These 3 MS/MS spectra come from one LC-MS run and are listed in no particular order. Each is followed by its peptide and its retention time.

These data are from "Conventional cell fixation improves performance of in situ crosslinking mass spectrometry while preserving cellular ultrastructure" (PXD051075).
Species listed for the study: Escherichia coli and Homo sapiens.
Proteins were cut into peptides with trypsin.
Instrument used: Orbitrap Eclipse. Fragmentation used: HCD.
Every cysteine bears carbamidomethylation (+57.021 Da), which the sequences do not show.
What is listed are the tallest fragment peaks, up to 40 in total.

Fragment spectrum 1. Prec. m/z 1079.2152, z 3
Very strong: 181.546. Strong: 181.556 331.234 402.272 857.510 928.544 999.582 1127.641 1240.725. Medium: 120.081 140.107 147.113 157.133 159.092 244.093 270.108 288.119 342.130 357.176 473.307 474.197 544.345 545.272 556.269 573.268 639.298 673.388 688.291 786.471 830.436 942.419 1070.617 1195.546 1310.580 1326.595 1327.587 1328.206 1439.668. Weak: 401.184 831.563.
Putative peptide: GTEWVDPEDPTVIAENELLGAAAAIEAAAK[+56.0262]K
Match probability: 0.90
Not ruled out: none found
Labelled peaks: 147.113: y1, 331.234: y2, 402.272: y3, 473.307: y4, 544.345: y5, 673.388: y6, 786.471: y7, 857.510: y8, 928.544: y9, 999.582: y10, 1070.617: y11, 1127.641: y12, 1240.725: y13, 288.119: b3, 474.197: b4, 573.268: b5, 688.291: b6, 1326.595: b12, 1439.668: b13, 270.108: b3-H2O, 545.272: a5, 244.093: int EN, 342.130: int DPE, 357.176: int NEL, 401.184: int WVD, 639.298: int PEDPTV, 159.092: imm W
RT (min): 222.4

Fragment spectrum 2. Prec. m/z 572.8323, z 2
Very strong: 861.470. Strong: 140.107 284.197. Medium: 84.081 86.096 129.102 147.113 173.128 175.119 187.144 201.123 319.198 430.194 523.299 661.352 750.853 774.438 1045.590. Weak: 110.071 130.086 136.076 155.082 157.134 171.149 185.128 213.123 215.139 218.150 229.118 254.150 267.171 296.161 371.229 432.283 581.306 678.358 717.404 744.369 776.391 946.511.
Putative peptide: VK[+56.0262]SLNDITAK
Match probability: 0.90
Not ruled out: none found
Labelled peaks: 147.113: y1, 218.150: y2, 319.198: y3, 432.283: y4, 661.352: y6, 774.438: y7, 861.470: y8, 1045.590: y9, 523.299: y9^2, 284.197: b2, 371.229: b3, 129.102: y1-H2O, 130.086: y1-NH3, 201.123: y2-NH3, 267.171: b2-NH3, 187.144: int IT-CO, 215.139: int IT, 229.118: int DI, 430.194: int SLND, 84.081: imm K-NH3, 86.096: imm L/I
RT (min): 71.1

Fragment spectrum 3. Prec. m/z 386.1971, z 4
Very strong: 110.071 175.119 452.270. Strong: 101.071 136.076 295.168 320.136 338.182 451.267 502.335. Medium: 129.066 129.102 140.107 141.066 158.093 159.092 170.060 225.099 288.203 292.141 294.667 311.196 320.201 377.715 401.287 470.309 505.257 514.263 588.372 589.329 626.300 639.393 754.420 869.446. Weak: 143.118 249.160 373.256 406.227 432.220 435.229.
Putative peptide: AMK[+56.0262]GAGTDDHTLIR
Match probability: 0.90
Not ruled out: none found
Labelled peaks: 175.119: y1, 288.203: y2, 401.287: y3, 502.335: y4, 639.393: y5, 320.201: y5^2, 754.420: y6, 377.715: y6^2, 869.446: y7, 435.229: y7^2, 514.263: y9^2, 158.093: y1-NH3, 311.196: y5-H2O^2, 505.257: y9-H2O^2, 110.071: imm H
RT (min): 23.8